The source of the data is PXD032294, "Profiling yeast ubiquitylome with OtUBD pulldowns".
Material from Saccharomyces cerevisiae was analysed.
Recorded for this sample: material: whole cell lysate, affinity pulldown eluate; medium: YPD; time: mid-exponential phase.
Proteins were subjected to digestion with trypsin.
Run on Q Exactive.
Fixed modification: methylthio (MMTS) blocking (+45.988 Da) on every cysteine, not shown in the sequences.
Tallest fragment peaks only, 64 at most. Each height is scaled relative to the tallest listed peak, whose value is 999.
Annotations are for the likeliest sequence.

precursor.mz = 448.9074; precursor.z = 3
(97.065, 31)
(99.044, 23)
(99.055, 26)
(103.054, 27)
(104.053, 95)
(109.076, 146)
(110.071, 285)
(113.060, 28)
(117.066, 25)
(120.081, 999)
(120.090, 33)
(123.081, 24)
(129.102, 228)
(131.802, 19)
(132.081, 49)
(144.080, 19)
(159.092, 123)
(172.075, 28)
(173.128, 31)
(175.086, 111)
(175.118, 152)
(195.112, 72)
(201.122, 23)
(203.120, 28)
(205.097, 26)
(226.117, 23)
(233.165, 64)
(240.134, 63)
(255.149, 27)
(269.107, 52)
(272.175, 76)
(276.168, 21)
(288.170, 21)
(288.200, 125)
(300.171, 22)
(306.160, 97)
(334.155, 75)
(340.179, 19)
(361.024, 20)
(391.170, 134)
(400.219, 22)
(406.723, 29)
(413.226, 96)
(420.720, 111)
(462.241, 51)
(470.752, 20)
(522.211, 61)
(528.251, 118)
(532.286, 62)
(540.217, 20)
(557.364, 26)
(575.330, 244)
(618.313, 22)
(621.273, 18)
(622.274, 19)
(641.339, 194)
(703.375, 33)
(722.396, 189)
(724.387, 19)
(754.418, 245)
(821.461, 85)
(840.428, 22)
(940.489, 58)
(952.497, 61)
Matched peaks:
y1+ +R: 175.118
y2+ +T: 276.168
y3+ +H: 413.226
y4+ +D: 528.251
y5+ +L: 641.339
y6+ +L: 754.418
y7+ +W: 940.489
y7++: 470.752
y7-NH3++: 462.241
b3-H2O+: 240.134
a2+: 117.066
internal-SL-CO: 173.128
internal-SL: 201.122
internal-WL-CO: 272.175
internal-WL: 300.171
internal-FW-CO: 306.160
internal-FW: 334.155
immonium H: 110.071
immonium F: 120.081
immonium W: 159.092
Best match: GSLFWLLDHTR (99%)
PTMs: none; Molecular formula: C63H93N17O16; Protein: DNA mismatch repair protein MSH3 (MSH3, P25336); Precursor neutral mass: 1343.700 Da; Order taken from the database: G1-F4